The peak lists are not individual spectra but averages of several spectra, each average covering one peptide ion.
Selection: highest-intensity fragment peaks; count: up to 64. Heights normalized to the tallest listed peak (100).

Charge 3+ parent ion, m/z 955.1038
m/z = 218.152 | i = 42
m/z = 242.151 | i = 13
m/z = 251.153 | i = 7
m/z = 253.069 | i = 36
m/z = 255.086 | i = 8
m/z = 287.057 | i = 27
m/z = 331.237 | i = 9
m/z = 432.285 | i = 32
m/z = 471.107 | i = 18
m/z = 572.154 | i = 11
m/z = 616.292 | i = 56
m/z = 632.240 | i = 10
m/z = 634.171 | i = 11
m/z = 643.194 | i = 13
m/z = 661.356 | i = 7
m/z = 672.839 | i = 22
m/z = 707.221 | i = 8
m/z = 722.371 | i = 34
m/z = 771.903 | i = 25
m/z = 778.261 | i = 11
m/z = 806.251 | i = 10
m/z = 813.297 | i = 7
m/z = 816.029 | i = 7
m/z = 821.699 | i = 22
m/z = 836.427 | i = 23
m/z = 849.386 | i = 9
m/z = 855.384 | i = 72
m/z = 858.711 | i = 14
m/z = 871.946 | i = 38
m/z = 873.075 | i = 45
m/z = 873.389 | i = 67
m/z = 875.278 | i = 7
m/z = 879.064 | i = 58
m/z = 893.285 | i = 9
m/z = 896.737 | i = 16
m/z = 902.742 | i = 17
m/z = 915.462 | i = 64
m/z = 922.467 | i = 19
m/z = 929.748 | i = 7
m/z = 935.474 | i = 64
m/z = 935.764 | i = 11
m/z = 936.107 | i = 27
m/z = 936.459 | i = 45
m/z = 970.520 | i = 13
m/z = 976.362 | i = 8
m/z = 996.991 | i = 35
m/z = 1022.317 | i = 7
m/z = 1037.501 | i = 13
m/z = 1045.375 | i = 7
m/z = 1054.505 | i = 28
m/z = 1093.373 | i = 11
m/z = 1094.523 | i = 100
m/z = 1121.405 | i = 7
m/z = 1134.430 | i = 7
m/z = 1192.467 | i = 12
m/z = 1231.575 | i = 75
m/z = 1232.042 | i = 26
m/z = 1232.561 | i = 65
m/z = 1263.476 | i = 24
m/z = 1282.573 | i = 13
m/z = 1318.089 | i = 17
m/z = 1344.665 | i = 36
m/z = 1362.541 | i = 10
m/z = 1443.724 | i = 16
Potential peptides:
1. SKVAATC(+57.02)DYSAEVVLHGDNFNDTIAK, carrying a potassium ion in place of a proton (+37.956 Da) at an undetermined site: confident
Protein: L-threonine dehydratase catabolic TdcB (tdcB, P0AGF6)
Residues: 112-137
Fragment matches: y10 at 1094.523, y11 at 1231.575, y11 isotope at 1232.561, y17^2+ at 915.462, y11^2+ at 616.292, y2 at 218.152, y16^2+ at 871.946, y12 at 1344.665, y18^2+ at 996.991, y13^2+ at 722.371, y4 at 432.285, y14^2+ at 771.903, y15^2+ at 836.427, y12^2+ at 672.839, y8 at 922.467, y13 at 1443.724, int VAA at 242.151, y9 at 1037.501, b11 at 1192.467, y3 at 331.237, int LH at 251.153, y6 at 661.356

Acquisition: Sample species: Escherichia coli. Fragment ions were generated by HCD.